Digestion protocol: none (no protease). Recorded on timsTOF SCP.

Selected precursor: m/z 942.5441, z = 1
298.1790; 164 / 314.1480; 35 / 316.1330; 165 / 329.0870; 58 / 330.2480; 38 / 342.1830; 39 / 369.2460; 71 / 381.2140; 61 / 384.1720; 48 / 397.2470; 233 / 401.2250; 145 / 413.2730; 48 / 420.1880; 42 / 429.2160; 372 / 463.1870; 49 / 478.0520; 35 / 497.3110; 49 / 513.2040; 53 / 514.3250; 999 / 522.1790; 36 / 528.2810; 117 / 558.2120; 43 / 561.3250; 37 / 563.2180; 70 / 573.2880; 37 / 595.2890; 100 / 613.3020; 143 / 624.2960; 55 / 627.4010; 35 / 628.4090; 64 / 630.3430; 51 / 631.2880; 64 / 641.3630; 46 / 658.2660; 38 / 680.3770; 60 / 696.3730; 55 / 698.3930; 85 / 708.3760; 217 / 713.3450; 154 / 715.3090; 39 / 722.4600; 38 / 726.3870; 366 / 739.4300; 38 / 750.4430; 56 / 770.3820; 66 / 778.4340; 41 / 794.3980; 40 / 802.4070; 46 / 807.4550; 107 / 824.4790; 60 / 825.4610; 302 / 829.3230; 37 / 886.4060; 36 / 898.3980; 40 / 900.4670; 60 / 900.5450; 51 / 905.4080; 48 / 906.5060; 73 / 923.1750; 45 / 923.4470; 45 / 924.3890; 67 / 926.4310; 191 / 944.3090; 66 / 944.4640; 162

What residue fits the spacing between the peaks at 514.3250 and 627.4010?
The distance between the peaks is 113.0760, which fits the residue mass of leucine or isoleucine (L/I), 113.0841.

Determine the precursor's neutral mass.
The calculation (m/z − 1.00728) × 1 returns 941.537 Da.

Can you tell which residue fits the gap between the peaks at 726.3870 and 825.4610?
The step is 99.0740; valine (V) has residue mass 99.0684 and matches it.

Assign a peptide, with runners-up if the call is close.
1. SPMIPSIVV: 99%

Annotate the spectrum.
514.3250 (y5), 627.4010 (y6), 316.1330 (b3), 429.2160 (b4), 613.3020 (b6), 726.3870 (b7), 825.4610 (b8), 595.2890 (b6-H2O), 708.3760 (b7-H2O), 807.4550 (b8-H2O), 401.2250 (a4), 698.3930 (a7), 298.1790 (internal IPS), 342.1830 (internal PMI), 397.2470 (internal PSIV)

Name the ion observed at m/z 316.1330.
The ion at m/z 316.1330 is b3, corresponding to the first 3 residues (SPM), charge 1+.

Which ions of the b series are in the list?
b3, b4, b6, b7 and b8.